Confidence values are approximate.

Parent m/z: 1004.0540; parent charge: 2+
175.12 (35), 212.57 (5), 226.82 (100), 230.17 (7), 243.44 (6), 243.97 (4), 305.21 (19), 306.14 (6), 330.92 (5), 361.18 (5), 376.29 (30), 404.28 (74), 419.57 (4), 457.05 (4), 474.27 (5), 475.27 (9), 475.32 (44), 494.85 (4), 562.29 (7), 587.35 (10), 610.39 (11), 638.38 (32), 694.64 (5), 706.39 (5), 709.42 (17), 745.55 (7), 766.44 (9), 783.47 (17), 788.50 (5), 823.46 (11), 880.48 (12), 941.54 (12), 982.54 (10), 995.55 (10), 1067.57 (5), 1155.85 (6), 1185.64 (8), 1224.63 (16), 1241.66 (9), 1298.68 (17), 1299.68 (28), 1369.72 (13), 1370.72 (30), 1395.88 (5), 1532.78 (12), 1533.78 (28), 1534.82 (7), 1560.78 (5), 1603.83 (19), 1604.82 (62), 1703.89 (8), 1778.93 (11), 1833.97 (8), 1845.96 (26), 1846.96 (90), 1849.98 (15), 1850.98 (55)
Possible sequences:
1. [TMTpro]-VAYAGGGWGTPVLLADR | firm
Mods: a TMTpro tag on the N-terminus
Theoretical neutral mass: 2006.0910 Da
Mass error: +1.2 ppm
Cleavages seen: 13 of 16
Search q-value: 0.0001
Protein match: Prepilin-type N-terminal cleavage/methylation domain-containing protein (Bd2210, Q6ML13)
Position in protein: 281-297
Taxon: Bdellovibrio bacteriovorus
Precursor neutral mass: 2006.093 Da
Stretches of unproven order: G9-T10, P11-V12, A15-D16
Matched peaks:
m/z 175.12: y1
m/z 361.18: y3
m/z 474.27: y4
m/z 587.35: y5
m/z 783.47: y7
m/z 941.54: y9
m/z 1241.66: y12
m/z 1298.68: y13
m/z 1369.72: y14
m/z 1532.78: y15
m/z 1603.83: y16
m/z 404.28: b1
m/z 475.32: b2
m/z 638.38: b3
m/z 709.42: b4
m/z 766.44: b5
m/z 823.46: b6
m/z 880.48: b7
m/z 1224.63: b10
m/z 376.29: a1
m/z 610.39: a3
m/z 995.55: precursor-NH3++
m/z 306.14: int AYA
m/z 305.21: intact tag

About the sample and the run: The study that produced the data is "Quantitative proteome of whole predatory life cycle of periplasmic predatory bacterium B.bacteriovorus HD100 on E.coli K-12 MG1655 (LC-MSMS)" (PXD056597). Source organism: Bdellovibrio bacteriovorus HD100. Recorded for this sample: strain: HD100 and K-12 MG1655; material: cell pellet; genotype: wild type; medium: Ca/HEPES buffer. The proteins were cleaved with trypsin. Source instrument: Orbitrap Fusion Lumos.